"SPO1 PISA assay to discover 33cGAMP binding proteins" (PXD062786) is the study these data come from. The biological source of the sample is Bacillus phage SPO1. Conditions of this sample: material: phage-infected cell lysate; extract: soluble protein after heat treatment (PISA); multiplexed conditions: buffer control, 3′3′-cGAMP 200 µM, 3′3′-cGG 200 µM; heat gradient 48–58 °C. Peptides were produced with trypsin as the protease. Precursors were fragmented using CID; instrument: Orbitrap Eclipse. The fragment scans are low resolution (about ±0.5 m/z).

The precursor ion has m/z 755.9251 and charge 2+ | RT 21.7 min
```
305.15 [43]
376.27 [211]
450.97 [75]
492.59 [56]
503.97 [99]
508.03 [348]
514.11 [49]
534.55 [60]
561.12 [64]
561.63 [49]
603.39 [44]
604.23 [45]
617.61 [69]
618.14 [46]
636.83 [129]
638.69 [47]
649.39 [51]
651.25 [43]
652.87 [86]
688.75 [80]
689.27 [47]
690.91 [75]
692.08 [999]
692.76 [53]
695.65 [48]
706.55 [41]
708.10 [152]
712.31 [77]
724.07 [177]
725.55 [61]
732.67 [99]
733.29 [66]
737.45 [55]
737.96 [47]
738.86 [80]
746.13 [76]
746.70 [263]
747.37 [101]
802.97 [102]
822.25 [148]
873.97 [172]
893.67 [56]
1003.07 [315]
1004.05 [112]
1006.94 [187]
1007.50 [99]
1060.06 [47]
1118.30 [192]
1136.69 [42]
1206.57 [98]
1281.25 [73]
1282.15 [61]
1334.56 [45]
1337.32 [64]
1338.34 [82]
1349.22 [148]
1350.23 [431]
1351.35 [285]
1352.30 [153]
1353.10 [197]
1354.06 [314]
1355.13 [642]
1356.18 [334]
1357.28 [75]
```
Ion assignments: {"450.97": "y1", "508.03": "y2", "708.10": "y4", "822.25": "y5", "1007.50": "y8", "376.27": "b1", "503.97": "b2", "561.12": "b3", "618.14": "b4", "689.27": "b5", "802.97": "b6", "1003.07": "b8", "1060.06": "b9", "1118.30": "y9-NH3", "746.70": "precursor-H2O(2+)", "1004.05": "b8 13C"}
Top candidate: [TMTpro]-AQGGANAEGK[TMTpro] (prob. 0.99)
Bonds covered: 8 of 9 | Measured neutral mass: 1509.836 Da | Specificity: one end was not made by the enzyme | Stretches of unproven order: A7-E8